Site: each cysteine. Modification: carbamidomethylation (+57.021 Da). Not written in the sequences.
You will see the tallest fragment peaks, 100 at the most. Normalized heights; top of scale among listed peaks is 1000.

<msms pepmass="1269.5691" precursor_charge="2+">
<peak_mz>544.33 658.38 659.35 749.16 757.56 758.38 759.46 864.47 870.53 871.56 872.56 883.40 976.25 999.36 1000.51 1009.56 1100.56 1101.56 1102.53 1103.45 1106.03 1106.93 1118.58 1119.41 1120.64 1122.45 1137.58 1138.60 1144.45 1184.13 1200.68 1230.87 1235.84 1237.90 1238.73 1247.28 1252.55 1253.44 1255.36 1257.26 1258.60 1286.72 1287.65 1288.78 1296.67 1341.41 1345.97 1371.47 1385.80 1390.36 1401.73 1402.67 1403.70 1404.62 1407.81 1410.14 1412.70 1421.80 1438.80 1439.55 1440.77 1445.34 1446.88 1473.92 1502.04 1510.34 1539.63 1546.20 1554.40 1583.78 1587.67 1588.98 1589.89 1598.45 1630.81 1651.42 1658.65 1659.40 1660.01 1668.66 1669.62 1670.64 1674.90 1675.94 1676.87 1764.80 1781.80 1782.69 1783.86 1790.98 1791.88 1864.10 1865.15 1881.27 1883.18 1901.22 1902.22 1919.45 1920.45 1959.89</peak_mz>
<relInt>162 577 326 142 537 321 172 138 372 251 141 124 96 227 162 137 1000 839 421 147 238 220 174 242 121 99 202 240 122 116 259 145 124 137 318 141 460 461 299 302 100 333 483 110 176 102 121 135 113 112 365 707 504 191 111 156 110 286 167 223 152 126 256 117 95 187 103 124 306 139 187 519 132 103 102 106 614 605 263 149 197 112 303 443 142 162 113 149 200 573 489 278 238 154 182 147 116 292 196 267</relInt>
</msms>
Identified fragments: [(544.33, "y(4)"), (658.38, "y(5)"), (659.35, "y(5) M+1"), (757.56, "y(6)"), (758.38, "y(6) M+1"), (864.47, "b(7)"), (870.53, "y(7)"), (871.56, "y(7) M+1"), (1100.56, "y(9)"), (1101.56, "y(9) M+1"), (1119.41, "b(9)-H2O"), (1137.58, "b(9)"), (1252.55, "b(10)"), (1286.72, "y(11)"), (1401.73, "y(12)"), (1539.63, "b(13)"), (1587.67, "y(13)"), (1668.66, "b(14)"), (1674.90, "y(14)"), (1764.80, "b(15)-NH3"), (1781.80, "b(15)"), (1782.69, "b(15) M+1")]
ID: NYDDIQDSWDSVTEIVNYYAK - 99%
Mods: none
Monoisotopic mass: 2537.1234 Da
Matched intensity: 30%
Bonds covered: 10 of 20
Measured neutral mass: 2537.124 Da

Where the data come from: The sample was sourced from Magallana gigas. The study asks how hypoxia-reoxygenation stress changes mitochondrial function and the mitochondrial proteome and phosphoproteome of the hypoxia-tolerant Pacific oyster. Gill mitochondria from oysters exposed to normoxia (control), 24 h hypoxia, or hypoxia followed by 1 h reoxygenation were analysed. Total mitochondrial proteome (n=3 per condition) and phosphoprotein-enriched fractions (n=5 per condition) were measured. Conditions of this sample: material: gill mitochondria; extract: phosphoprotein-enriched mitochondrial proteins. Peptides were generated by digestion with trypsin. Fragments were measured at unit resolution, so match them within 0.5 m/z.